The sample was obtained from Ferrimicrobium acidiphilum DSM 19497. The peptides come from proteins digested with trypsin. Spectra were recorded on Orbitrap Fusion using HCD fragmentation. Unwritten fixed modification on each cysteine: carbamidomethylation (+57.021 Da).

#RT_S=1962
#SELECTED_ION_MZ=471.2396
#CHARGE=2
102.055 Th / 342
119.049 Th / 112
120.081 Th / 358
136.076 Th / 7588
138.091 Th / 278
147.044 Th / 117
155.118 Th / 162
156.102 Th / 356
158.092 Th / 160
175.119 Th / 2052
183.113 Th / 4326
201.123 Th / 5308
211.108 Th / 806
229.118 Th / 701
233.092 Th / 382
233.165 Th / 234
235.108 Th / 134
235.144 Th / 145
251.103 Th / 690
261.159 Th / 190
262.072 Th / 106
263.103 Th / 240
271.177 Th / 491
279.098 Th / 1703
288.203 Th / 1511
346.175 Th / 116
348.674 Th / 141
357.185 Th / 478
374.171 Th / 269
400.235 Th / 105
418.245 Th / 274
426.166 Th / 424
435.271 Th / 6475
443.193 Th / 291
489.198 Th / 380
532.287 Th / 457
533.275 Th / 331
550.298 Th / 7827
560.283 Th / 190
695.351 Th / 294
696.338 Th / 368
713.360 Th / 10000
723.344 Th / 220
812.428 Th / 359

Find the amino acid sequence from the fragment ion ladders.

The precursor appears at m/z 471.2396 with charge 2+; its neutral mass is 940.465 Da.

Reading from the C-terminal end, the y series starts at water plus a proton (19.018):
y1 175.119: +156.101 = R
y2 288.203: +113.084 = L/I
y3 435.271: +147.068 = F
y4 550.298: +115.027 = D
y5 713.360: +163.062 = Y
y6 812.428: +99.068 = V
Last y ion to MH+: 129.04 = E

The matched sequence, EVYDFLR, has a theoretical mass of 940.465 Da. The ladders do not distinguish L from I.

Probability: 99%
Labelled peaks: 102.055 = a1, 120.081 = F immonium, 136.076 = Y immonium, 158.092 = y1-NH3, 175.119 = y1, 201.123 = a2, 211.108 = b2-H2O, 229.118 = b2, 233.165 = int. FL-CO, 235.108 = int. DF-CO, 251.103 = int. YD-CO, 261.159 = int. FL, 263.103 = int. DF, 271.177 = y2-NH3, 279.098 = int. YD, 288.203 = y2, 348.674 = y5-NH3(2+), 357.185 = y5(2+), 374.171 = b3-H2O, 418.245 = y3-NH3, 426.166 = int. YDF, 435.271 = y3, 489.198 = b4-H2O, 532.287 = y4-H2O, 533.275 = y4-NH3, 550.298 = y4, 695.351 = y5-H2O, 696.338 = y5-NH3, 713.360 = y5, 812.428 = y6